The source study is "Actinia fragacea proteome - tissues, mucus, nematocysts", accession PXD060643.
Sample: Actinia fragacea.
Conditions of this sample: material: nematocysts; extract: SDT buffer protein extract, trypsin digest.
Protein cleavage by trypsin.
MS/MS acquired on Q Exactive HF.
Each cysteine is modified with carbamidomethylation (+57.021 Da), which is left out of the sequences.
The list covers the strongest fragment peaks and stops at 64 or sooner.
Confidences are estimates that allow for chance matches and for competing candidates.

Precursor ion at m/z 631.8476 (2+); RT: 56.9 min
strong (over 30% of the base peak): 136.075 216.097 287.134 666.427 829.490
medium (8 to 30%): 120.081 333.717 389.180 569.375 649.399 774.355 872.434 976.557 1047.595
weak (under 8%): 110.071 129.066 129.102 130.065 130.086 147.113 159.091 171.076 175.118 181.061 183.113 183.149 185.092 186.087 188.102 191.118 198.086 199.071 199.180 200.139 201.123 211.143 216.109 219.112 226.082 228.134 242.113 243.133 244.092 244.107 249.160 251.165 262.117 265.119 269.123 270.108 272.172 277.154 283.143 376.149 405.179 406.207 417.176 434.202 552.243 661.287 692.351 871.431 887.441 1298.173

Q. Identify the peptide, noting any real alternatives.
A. TNAFYPPIIAR (99%)

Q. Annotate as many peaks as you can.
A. 666.427 y6; 829.490 y7; 287.134 b3; 216.097 b2; 136.075 imm. Y; 976.557 y8; 1047.595 y9; 120.081 imm. F; 333.717 y6²⁺; 569.375 y5; 649.399 y6-NH3; 175.118 y1; 434.202 b4; 406.207 a4; 199.071 b2-NH3; 269.123 b3-H2O; 211.143 int PI; 191.118 int AF-CO; 183.149 int PI-CO; 198.086 b2-H2O; 188.102 a2; 270.108 b3-NH3; 417.176 b4-NH3; 219.112 int AF; 186.087 int NA

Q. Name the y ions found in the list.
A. y1, y5, y6, y7, y8 and y9.

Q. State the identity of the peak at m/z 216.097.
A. What appears at m/z 216.097 is b2, namely the first 2 residues (TN), charge 1+.

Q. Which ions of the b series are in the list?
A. b2, b3 and b4.